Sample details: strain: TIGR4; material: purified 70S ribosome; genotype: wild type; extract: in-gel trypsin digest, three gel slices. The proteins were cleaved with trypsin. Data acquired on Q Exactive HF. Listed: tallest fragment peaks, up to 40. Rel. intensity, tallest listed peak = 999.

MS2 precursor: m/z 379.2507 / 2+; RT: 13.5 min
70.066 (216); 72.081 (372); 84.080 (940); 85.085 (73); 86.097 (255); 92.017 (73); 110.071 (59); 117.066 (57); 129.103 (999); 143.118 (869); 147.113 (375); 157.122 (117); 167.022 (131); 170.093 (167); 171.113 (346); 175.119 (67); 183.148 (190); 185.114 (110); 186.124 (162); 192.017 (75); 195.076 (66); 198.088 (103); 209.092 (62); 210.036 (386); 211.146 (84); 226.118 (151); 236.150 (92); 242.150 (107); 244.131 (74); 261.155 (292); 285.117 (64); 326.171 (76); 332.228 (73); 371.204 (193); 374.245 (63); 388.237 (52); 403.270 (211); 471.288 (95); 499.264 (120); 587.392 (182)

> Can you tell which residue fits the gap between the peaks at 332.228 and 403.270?
For a gap of 71.042, the match is alanine (A), with residue mass 71.037.

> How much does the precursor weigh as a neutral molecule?
It is 756.487 Da, since (m/z − 1.00728) × 2 gives that value.

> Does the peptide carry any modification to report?
Modifications to report: none.

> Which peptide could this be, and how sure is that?
AVAIAGKK
Reliability: 98%
Other contenders: none in contention

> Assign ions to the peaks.
72.081 [V immonium]; 84.080 [K-NH3 immonium]; 85.085 [K-NH3 immonium isotope]; 86.097 [L/I immonium]; 129.103 [y(1)-H2O+]; 143.118 [a(2)+]; 147.113 [y(1)+]; 171.113 [b(2)+]; 242.150 [b(3)+]; 332.228 [y(3)+]; 403.270 [y(4)+]; 587.392 [y(6)+]

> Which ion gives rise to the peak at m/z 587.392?
That peak, m/z 587.392, is y(6)+: the last 6 residues (AIAGKK), charge 1+.

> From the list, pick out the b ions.
b2 and b3.